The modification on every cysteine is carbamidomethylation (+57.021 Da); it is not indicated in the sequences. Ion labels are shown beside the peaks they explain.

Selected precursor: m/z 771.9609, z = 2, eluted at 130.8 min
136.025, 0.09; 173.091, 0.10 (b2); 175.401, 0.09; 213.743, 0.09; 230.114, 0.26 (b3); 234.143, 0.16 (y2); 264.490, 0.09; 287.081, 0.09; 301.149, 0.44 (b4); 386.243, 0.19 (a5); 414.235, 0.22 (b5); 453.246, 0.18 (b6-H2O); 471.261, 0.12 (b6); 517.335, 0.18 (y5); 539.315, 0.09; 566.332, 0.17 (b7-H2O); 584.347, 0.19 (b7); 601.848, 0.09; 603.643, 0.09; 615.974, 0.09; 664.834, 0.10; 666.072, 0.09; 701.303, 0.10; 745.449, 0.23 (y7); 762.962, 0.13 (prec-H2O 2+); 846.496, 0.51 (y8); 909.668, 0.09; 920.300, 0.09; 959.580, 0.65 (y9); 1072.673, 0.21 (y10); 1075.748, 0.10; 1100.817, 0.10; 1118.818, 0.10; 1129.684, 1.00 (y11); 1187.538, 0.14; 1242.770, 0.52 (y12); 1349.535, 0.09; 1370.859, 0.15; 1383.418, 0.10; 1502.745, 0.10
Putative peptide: TAGALGLLTLDGIISK
Match confidence: 0.99
Mods: none; Elemental formula: C69H123N17O22; Theoretical neutral mass: 1541.9029 Da; Mass error: +2.8 ppm; Intensity explained: 72%; Bonds covered: 10 of 15; Taxon: Saccharomyces cerevisiae; Neutral mass: 1541.907 Da; Peptide ends: one end was not made by the enzyme; Stretches of unproven order: T1-A2, L10-D11, G12-I14, S15-K16

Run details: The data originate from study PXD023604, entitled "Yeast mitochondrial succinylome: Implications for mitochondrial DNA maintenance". Taxon: Saccharomyces cerevisiae. The sample: material: mitochondria (mitoplasts); genotype: wild type; extract: anti-succinyllysine enrichment. The proteins had been digested by trypsin. Run on LTQ Orbitrap Elite, fragmented with HCD.